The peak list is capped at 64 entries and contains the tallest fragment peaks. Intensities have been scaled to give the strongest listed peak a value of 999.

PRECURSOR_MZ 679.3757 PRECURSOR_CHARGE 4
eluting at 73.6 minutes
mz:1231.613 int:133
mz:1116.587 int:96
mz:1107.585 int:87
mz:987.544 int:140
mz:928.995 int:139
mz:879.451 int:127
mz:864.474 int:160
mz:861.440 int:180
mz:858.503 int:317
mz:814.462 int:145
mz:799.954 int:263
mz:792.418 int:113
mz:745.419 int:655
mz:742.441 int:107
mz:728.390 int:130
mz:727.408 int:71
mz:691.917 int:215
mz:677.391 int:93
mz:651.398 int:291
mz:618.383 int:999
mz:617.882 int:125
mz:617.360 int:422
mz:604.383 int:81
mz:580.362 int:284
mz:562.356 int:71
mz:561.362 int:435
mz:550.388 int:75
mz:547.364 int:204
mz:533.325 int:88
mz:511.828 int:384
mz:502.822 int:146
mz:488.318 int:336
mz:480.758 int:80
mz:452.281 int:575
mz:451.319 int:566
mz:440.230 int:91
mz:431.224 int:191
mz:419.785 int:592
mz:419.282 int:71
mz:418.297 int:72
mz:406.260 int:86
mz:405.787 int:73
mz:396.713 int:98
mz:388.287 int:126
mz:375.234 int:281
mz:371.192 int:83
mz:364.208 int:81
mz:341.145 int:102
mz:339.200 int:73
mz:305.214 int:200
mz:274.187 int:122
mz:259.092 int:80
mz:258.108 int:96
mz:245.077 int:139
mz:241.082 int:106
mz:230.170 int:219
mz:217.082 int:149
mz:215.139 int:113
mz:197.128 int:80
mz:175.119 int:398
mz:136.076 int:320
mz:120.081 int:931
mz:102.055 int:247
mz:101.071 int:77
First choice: [TMTpro]-TK[TMTpro]PSVNFTDEEIQELTVR
Conf.: very strong, 99%
Elemental formula: C107[13C]14H198N26[15N]4O39 | Monoisotopic mass: 2713.4784 Da | Error: -1.7 ppm | Matched intensity: 66% | Backbone bonds with an ion: 16 of 17 | Precursor neutral mass: 2713.474 Da
Matched peaks: 101.071: Imm-Q; 102.055: Imm-E; 120.081: Imm-F; 175.119: y1; 197.128: internal LT-H2O; 215.139: internal LT; 217.082: internal TD; 241.082: internal EE-H2O; 245.077: internal DE; 258.108: internal QE; 259.092: internal EE; 274.187: y2; 305.214: intact tag; 364.208: y6-H2O 2+; 371.192: internal EIQ; 375.234: y3; 406.260: b1; 419.785: b2 2+; 488.318: y4; 502.822: b4-H2O 2+; 511.828: b4 2+; 561.362: b5 2+; 617.360: y5; 618.383: b6 2+; 691.917: b7 2+; 727.408: y6-H2O; 728.390: y6-NH3; 742.441: b8 2+; 745.419: y6; 799.954: b9 2+; 858.503: y7; 864.474: b10 2+; 928.995: b11 2+; 987.544: y8; 1116.587: y9; 1231.613: y10
Looks chimeric with: [TMTpro]-FPQDSVELYAEK[TMTpro], charge 3, m/z 678.71; its peaks: 451.319: y1; 580.362: y2; 651.398: y3; 677.391: b3; 792.418: b4; 814.462: y4; 879.451: b5

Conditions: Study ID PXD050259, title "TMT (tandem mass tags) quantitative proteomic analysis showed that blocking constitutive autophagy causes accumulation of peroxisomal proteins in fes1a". Source species: Arabidopsis thaliana. Experimental condition: material: seedlings; medium: MS solid medium. Proteolytic enzyme: trypsin. Fragment spectra were generated by HCD and measured on Q Exactive HF.